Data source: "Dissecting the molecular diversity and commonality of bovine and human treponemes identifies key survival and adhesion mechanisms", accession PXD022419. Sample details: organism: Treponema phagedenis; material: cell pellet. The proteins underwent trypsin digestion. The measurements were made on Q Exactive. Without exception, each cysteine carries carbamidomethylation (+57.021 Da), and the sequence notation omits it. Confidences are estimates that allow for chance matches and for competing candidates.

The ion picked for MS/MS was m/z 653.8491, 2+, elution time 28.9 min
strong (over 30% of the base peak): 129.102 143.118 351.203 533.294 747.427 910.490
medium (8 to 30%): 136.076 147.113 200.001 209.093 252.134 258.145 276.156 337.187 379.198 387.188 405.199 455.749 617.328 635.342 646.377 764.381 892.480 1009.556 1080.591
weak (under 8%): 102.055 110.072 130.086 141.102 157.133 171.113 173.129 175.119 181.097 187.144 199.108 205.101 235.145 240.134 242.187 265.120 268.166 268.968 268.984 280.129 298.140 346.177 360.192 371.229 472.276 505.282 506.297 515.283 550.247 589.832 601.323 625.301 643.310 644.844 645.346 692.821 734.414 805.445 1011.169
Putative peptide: EPAVYTIKEEK [0.99]
Elemental formula: C59H95N13O20 | Error: +1.5 ppm | Share of listed intensity explained: 73% | Bond coverage: 9 of 10 | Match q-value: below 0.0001 | Measured neutral mass: 1305.684 Da
Fragment ions: {"y7": 910.490, "y6": 747.427, "internal-AV-CO": 143.118, "y4": 533.294, "y1-H2O": 129.102, "b4-H2O": 379.198, "y5": 646.377, "y8": 1009.556, "y9": 1080.591, "y3-H2O": 387.188, "b2-H2O": 209.093, "Y immonium": 136.076, "y2": 276.156, "y1": 147.113, "y3": 405.199, "y2-H2O": 258.145, "y7-H2O": 892.480, "y7++": 455.749, "internal-IK": 242.187, "a2": 199.108, "y1-NH3": 130.086, "internal-YT": 265.120, "y8++": 505.282, "y4-H2O": 515.283, "b6-H2O": 643.310, "internal-PAV": 268.166, "internal-TIKE": 472.276, "p-H2O++": 644.844, "internal-AV": 171.113, "internal-IKE": 371.229, "b3": 298.140, "internal-YTIK": 506.297, "b3-H2O": 280.129, "a1": 102.055}